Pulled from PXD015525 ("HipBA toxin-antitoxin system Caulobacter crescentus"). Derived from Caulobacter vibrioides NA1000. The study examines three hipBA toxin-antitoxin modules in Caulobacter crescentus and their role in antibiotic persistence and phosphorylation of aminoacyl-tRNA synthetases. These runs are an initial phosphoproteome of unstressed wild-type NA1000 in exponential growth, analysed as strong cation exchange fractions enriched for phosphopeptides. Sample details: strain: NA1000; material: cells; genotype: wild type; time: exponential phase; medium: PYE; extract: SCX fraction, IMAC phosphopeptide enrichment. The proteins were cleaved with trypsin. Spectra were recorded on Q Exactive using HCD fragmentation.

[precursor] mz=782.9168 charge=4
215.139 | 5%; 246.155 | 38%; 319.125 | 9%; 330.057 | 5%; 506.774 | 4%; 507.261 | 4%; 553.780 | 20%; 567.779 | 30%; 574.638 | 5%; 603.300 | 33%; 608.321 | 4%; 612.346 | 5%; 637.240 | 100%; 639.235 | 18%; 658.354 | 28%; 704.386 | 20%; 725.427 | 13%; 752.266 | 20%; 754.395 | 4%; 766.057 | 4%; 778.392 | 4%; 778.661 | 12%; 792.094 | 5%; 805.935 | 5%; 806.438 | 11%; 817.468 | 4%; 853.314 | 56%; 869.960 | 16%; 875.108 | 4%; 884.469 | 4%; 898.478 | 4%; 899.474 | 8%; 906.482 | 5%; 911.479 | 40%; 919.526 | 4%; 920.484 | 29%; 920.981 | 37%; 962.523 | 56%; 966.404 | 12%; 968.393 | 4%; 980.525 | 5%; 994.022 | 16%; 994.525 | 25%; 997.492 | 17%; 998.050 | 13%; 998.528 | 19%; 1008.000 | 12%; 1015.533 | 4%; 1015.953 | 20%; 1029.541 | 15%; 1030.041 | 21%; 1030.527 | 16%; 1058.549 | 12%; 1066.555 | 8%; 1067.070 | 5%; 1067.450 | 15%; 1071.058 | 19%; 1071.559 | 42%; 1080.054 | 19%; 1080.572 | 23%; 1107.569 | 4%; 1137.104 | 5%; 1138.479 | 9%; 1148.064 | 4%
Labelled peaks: no ion series assigned
Proposed peptide: no peptide assigned
Observed mass: 3127.638 Da